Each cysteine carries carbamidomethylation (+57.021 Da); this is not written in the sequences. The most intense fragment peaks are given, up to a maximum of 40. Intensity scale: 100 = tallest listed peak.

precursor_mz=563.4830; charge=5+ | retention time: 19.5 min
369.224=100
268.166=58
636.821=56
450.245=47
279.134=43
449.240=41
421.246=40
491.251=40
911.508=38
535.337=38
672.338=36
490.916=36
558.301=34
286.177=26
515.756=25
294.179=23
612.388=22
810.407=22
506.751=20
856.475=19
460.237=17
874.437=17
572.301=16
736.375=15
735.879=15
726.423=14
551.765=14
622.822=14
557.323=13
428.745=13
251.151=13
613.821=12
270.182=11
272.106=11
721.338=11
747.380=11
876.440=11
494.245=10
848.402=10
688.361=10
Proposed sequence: DAVAAHGAHVTLEAPEEPVHAQVDPPR (90%)
Mods: none
Calculated mass: 2812.3893 Da
Matched intensity: 41%
Cleavages seen: 9 of 26
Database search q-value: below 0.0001
Species: Myxococcus xanthus
Explained peaks:
  369.224 y3
  460.237 y8++
  490.916 y13+++
  491.251 y13+++ isotope
  506.751 b11-H2O++
  515.756 b11++
  558.301 y10++
  572.301 b12++
  613.821 y11-H2O++
  622.822 y11++
  636.821 b13++
  672.338 b14++
  876.440 y25+++

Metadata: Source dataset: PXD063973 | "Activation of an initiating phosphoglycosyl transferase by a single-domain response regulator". Sample organism: Myxococcus xanthus DK 1622. Recorded for this sample: strain: DK1622 background; material: cells. Peptides were generated by digestion with trypsin. For these measurements the instrument was Orbitrap Exploris 480 and fragmentation was done by HCD.